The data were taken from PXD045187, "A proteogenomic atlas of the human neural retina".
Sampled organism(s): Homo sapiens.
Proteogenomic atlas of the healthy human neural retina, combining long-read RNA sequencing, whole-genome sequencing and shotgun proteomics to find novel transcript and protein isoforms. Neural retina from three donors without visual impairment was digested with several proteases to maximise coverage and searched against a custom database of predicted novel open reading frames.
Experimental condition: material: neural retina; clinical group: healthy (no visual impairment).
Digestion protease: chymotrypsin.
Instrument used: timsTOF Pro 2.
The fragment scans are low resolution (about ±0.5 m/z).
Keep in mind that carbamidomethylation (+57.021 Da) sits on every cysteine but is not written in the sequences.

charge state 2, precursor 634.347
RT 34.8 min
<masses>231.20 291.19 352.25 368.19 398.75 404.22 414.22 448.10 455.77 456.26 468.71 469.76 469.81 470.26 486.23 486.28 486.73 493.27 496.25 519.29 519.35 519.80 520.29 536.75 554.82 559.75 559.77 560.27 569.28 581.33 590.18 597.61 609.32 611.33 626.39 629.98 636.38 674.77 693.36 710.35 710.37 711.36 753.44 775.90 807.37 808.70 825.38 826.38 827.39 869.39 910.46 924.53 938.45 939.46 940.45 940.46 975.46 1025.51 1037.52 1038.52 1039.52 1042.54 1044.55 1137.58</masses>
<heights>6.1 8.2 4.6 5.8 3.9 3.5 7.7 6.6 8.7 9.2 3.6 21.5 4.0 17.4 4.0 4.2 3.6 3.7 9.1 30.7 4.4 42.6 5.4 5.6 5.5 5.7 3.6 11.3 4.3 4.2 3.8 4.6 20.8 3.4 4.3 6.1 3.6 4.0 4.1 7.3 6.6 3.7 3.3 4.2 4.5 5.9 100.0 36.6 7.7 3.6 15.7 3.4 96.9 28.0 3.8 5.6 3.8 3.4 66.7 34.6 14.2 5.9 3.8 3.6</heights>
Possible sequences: {"THEAGITDIVVL": "99%"}
Chemical formula: C56H94N14O19; Theoretical neutral mass: 1266.6820 Da; Protein: Guanosine-3',5'-bis(diphosphate) 3'-pyrophosphohydrolase MESH1 (HDDC3, Q8N4P3); Species: Homo sapiens
Peak assignments: 231.20 [y2] | 368.19 [b3] | 469.76 [b9^2] | 496.25 [b5] | 519.29 [b10^2] | 581.33 [a6] | 609.32 [b6] | 710.35 [b7] | 807.37 [b8-18] | 825.38 [b8] | 826.38 [b8 isotope] | 910.46 [a9] | 938.45 [b9] | 939.46 [b9 isotope] | 1037.52 [b10] | 1038.52 [b10 isotope]